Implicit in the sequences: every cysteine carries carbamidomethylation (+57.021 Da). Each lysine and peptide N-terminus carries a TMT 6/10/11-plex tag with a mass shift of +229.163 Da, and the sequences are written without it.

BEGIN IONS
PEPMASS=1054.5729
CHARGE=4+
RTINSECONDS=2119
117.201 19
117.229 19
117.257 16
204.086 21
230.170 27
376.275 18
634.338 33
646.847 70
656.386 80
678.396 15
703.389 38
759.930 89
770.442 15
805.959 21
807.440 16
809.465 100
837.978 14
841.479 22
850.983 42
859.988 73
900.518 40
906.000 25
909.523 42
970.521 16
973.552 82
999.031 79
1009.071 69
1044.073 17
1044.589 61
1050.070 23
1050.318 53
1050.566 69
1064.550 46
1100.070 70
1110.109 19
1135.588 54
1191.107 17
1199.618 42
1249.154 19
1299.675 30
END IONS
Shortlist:
- AAFDEGKDLLVTVQAAMGEEAAIDFKENTSK (prob. 99%)
Formula: C175[13C]16H308N40[15N]4O59S
Calculated mass: 4214.2592 Da
Precursor mass error: +0.8 ppm
Backbone bonds with an ion: 20 of 30
Protein match: Eukaryotic translation initiation factor 5A (CTHT_0029800, G0S8G5)
Residues: 130-160
Precursor neutral mass: 4214.262 Da
Residues whose order the peaks leave open: A1-D4, E5-D8, I23-D24, F25-K26, N28-S30
Fragment annotation: tag ion = 230.170, y1 = 376.275, b4 = 634.338, b8++ = 646.847, y7++ = 656.386, y4 = 678.396, b9++ = 703.389, b10++ = 759.930, y9++ = 770.442, y10++ = 805.959, y5 = 807.440, b11++ = 809.465, y11++ = 841.479, b12-H2O++ = 850.983, b12++ = 859.988, b13-H2O++ = 900.518, y12++ = 906.000, b13++ = 909.523, y13++ = 970.521, b14++ = 973.552, y14++ = 999.031, b15++ = 1009.071, b16++ = 1044.589, p-H2O++++ = 1050.070, p-NH3++++ = 1050.318, p-NH3++++ 13C = 1050.566, y15++ = 1064.550, y16++ = 1100.070, b17++ = 1110.109, y17++ = 1135.588, y18-NH3++ = 1191.107, y18++ = 1199.618, y19++ = 1249.154, y20++ = 1299.675

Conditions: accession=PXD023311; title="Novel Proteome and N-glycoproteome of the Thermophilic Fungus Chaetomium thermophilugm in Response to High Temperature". organism=Thermochaetoides thermophila. The sample: strain: CGMCC 3.17990; material: mycelium; medium: CCM medium; time: 3 days growth; temperature: 30, 50 and 55 °C mixed in one TMT set; fraction: 4. Peptides were generated by digestion with trypsin. These are HCD spectra acquired on Q Exactive Plus.